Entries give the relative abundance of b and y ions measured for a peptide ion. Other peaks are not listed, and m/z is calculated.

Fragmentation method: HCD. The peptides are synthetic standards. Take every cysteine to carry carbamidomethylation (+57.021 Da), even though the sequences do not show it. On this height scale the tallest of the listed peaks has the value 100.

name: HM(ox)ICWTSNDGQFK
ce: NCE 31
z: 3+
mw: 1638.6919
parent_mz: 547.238
ions:
  147.113: 15  # y1
  279.612: 3  # b4++
  285.102: 39  # b2
  294.181: 28  # y2
  372.651: 6  # b5++
  398.186: 37  # b3
  422.240: 2  # y3
  423.175: 3  # b6++
  448.709: 2  # y8++
  479.261: 45  # y4
  558.216: 83  # b4
  594.288: 34  # y5
  708.331: 45  # y6
  744.296: 29  # b5
  747.300: 12  # b12++
  795.363: 100  # y7
  845.343: 5  # b6
  896.411: 35  # y8
  1082.490: 3  # y9

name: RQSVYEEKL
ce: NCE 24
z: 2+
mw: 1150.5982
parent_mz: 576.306
ions:
  132.102: 4  # y1
  260.197: 22  # y2
  285.167: 2  # b2
  382.190: 2  # b6++
  389.239: 26  # y3
  446.712: 2  # b7++
  471.267: 14  # b4
  510.759: 17  # b8++
  518.282: 3  # y4
  634.331: 19  # b5
  681.345: 3  # y5
  763.373: 59  # b6
  867.446: 1  # y7
  892.416: 100  # b7
  1020.511: 7  # b8

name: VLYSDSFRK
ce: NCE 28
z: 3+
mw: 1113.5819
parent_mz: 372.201
ions:
  147.113: 2  # y1
  213.160: 8  # b2
  269.161: 7  # y4++
  303.214: 3  # y2
  326.674: 4  # y5++
  370.190: 21  # y6++
  450.282: 6  # y3
  451.722: 40  # y7++
  508.264: 9  # y8++
  537.314: 31  # y4
  652.341: 39  # y5
  739.373: 100  # y6
  902.437: 15  # y7

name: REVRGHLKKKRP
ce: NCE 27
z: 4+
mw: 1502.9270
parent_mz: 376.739
ions:
  116.071: 12  # y1
  264.684: 19  # y4++
  272.172: 14  # y2
  286.151: 21  # b2
  326.198: 50  # b8+++
  328.732: 19  # y5++
  368.204: 69  # b6++
  368.896: 17  # b9+++
  385.274: 19  # y6++
  400.267: 71  # y3
  406.935: 100  # y10+++
  424.746: 36  # b7++
  449.949: 14  # y11+++
  482.314: 14  # y8++
  488.794: 52  # b8++
  528.362: 93  # y4
  656.457: 14  # y5